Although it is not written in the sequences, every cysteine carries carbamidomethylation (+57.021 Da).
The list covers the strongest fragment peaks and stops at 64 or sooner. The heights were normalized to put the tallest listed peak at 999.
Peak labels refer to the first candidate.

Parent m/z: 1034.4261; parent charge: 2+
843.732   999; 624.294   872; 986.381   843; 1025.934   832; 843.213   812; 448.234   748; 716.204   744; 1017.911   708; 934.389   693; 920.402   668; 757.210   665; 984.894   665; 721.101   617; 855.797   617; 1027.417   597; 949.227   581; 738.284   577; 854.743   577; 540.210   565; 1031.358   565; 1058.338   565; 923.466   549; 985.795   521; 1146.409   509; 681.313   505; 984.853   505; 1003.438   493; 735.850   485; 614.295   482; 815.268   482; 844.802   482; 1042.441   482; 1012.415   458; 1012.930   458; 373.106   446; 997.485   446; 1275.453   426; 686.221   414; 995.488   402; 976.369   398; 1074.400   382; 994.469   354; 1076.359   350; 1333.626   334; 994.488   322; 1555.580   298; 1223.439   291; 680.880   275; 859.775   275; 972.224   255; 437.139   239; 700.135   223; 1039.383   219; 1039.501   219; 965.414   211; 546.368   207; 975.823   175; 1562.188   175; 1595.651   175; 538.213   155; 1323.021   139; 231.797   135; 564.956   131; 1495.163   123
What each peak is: 624.29 y6, 681.31 y7, 686.22 b5, 815.27 b6, 994.49 y10, 995.49 y10+i, 1555.58 b13-18
Proposed peptide: ADQQY(ph)ECVAEIGEGAYGK 0.90
Error: +4.1 ppm; Protein: Cyclin-dependent kinase 6 (CDK6, Q00534); Taxon: Homo sapiens; Precursor neutral mass: 2066.838 Da

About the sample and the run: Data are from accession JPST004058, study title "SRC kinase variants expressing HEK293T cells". The sample was obtained from Homo sapiens. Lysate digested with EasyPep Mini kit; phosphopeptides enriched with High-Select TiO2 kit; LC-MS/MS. Recorded for this sample: strain: HEK293T; material: cell lysate; extract: TiO2 phosphopeptide enrichment. The proteins underwent trypsin digestion.